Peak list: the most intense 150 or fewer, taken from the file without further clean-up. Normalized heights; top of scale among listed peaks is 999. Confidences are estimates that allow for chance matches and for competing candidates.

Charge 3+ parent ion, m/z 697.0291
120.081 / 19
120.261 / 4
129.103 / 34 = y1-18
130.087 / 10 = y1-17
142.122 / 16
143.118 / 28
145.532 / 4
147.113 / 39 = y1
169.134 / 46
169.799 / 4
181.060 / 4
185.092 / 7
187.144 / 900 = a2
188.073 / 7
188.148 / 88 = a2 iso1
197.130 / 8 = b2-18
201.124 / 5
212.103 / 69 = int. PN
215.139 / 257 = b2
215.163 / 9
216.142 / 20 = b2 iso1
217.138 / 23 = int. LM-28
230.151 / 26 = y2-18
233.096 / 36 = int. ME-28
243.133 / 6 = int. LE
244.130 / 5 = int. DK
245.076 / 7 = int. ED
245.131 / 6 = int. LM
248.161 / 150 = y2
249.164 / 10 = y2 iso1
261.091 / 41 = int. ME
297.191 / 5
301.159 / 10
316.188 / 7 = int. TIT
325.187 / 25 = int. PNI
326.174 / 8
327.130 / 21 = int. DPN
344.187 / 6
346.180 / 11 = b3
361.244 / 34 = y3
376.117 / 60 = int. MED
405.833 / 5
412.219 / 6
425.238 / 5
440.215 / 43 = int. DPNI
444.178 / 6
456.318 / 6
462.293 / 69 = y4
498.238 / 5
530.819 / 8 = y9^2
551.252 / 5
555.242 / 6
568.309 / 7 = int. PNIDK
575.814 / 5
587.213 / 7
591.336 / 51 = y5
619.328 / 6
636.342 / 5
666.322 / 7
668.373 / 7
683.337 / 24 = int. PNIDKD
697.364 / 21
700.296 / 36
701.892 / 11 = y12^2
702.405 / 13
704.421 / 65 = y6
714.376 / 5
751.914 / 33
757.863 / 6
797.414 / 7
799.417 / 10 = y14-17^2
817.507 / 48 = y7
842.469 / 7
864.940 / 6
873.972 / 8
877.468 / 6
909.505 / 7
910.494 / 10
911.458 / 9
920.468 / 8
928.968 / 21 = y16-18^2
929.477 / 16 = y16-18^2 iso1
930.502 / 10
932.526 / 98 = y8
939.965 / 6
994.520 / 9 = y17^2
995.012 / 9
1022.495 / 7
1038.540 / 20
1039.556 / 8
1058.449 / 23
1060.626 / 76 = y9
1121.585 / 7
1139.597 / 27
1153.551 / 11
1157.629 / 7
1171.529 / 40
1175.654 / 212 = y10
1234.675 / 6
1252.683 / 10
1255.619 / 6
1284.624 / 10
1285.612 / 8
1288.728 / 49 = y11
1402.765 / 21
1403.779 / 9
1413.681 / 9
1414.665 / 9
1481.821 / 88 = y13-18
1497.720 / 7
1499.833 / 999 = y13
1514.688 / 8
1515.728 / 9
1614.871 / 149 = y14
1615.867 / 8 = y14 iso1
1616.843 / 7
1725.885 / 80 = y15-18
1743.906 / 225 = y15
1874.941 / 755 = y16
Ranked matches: {"TLMEDPNIDKDILETITK": "secure, 99%"}
Mods: none; Intensity explained: 87%; Bond coverage: 17 of 17; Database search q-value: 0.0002; From protein: 5-demethoxyubiquinone hydroxylase, mitochondrial (LOC113502156, A0A7E5WG20); Protein positions: 137-154; Observed mass: 2088.065 Da

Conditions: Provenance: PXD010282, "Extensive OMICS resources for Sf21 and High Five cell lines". Species listed for the study: Spodoptera frugiperda and Trichoplusia ni. Experimental condition: strain: High Five; material: cells; extract: tryptic peptides, high pH reversed-phase prefractionated; method: MaxQuant Andromeda peak list, HCD FTMS. Enzyme used for proteolysis: trypsin. The software merged each recognised isotope cluster into one peak at charge 1.